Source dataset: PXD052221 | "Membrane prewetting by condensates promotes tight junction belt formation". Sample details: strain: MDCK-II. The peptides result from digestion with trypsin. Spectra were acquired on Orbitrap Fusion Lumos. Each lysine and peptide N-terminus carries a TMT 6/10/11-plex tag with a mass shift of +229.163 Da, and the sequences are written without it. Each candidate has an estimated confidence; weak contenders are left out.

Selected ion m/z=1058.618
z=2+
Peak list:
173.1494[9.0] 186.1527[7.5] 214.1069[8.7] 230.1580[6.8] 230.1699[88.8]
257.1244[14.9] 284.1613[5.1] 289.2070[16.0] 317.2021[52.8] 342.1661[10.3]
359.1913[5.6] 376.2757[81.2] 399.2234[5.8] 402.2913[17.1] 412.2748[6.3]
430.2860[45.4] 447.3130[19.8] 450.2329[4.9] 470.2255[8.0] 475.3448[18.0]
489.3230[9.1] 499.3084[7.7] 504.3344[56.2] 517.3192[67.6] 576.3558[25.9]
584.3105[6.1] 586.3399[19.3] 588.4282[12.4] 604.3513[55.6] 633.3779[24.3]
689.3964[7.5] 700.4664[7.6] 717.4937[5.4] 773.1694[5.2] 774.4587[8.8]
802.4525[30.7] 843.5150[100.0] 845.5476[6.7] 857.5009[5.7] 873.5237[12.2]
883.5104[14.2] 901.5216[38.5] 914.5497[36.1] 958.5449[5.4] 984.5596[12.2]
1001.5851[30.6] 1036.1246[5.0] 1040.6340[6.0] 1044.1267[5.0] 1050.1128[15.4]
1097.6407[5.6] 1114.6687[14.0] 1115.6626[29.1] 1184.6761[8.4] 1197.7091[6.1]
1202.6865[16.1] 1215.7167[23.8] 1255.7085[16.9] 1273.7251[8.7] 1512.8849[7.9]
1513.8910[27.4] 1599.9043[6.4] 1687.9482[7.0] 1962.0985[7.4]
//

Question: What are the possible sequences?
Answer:
1. SLSSPTVTLSAPLEGAK (0.99)

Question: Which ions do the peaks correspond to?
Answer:
843.52 y6
230.17 intact tag
376.28 y1
517.32 b3
504.33 y3
604.35 b4
317.20 b1
430.29 b2
901.52 b7
914.55 y7
802.45 b6
1001.59 y8
1115.66 b9
576.36 a4
633.38 y4
1215.72 y10
447.31 y2
586.34 b4-H2O
402.29 a2
1255.71 b11-H2O
1202.69 b10
289.21 a1
1050.11 prec-NH3++
883.51 b7-H2O
1114.67 y9
984.56 b8-H2O
873.52 a7
489.32 a3
774.46 a6
1273.73 b11
1184.68 b10-H2O
1512.88 y13
499.31 b3-H2O
1599.90 y14
412.27 b2-H2O
1197.71 y10-H2O
399.22 int PTVT
1097.64 b9-H2O

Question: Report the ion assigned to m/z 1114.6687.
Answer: At m/z 1114.6687: y9, corresponding to the last 9 residues (LSAPLEGAK), charge 1+.

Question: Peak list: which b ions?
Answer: b1, b2, b3, b4, b6, b7, b9, b10 and b11.

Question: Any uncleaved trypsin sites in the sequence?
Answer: No, none.

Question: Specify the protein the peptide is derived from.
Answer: E3 ubiquitin-protein ligase NEDD4-like (NEDD4L, A0A8C0Q9S2), residues 757 to 773; number of other genes with the same peptide: 7.